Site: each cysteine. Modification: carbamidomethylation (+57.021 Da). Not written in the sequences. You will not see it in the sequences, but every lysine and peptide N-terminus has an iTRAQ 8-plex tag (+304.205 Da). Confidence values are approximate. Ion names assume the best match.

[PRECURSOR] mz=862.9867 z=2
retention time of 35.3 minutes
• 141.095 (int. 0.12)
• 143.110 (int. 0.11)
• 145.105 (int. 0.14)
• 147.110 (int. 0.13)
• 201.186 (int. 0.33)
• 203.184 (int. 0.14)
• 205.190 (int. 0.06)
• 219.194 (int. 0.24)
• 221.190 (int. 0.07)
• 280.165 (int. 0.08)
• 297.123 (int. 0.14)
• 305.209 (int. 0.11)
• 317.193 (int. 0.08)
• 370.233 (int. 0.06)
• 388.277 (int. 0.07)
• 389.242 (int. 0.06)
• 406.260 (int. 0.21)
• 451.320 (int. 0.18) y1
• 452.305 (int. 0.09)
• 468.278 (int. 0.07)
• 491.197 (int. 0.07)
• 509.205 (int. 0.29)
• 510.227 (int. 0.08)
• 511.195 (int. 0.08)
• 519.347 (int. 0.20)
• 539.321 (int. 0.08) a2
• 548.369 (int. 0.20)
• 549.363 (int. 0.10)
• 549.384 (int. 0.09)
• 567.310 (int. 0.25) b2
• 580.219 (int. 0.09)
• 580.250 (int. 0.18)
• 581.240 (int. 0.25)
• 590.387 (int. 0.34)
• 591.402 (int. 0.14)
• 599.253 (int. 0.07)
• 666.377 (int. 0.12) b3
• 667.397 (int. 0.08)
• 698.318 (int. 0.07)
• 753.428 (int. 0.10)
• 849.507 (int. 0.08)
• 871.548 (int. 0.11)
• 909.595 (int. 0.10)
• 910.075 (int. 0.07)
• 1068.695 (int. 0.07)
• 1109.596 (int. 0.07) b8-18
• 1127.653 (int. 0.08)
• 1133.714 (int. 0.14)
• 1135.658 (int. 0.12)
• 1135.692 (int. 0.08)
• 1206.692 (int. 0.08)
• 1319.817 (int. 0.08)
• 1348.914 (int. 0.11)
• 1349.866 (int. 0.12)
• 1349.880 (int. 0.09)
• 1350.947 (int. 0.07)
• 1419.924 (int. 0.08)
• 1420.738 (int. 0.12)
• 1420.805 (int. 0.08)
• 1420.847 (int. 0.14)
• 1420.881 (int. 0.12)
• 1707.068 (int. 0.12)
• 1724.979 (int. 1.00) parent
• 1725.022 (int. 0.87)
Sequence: FDVSSTSVFK
Estimated probability: 0.90
Competing matches: none in contention
Chemical formula: C65[13C]14H125N17[15N]2O23
Monoisotopic mass: 1723.9606 Da
Mass error: -1.0 ppm
Intensity explained: 18%
Backbone bonds with an ion: 3 of 9
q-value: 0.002
Protein match: Protein Niban 2 (Niban2, Q8R1F1)
Protein positions: 421-430
Neutral mass: 1723.959 Da
Order not shown by the fragments: F1-D2, S4-F9

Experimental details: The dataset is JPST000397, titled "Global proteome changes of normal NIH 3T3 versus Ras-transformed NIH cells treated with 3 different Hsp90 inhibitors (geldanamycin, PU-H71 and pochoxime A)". Biological source: Mus musculus. An isogenic pair of normal and Ras-transformed NIH-3T3 mouse fibroblasts was used to test how three chemically different Hsp90 inhibitors (geldanamycin, PU-H71, pochoxime A) change the proteome, and whether transformed cells are more sensitive. Cells were treated at IC25 doses or with DMSO for 24 h, and the eight conditions were multiplexed with iTRAQ 8-plex in three biological experiments, each fractionated before LC-MS/MS. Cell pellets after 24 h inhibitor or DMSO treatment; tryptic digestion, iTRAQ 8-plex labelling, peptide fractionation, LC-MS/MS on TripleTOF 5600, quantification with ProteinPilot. Conditions of this sample: material: cultured fibroblast cells; time: 24 h treatment; medium: DMEM with 10% fetal bovine serum; mixed in run: normal NIH-3T3 and Ras-transformed NIH-3T3 cells treated with vehicle (DMSO), geldanamycin, PU-H71 or pochoxime A. The digestion used trypsin. The peptides were measured on TripleTOF 5600.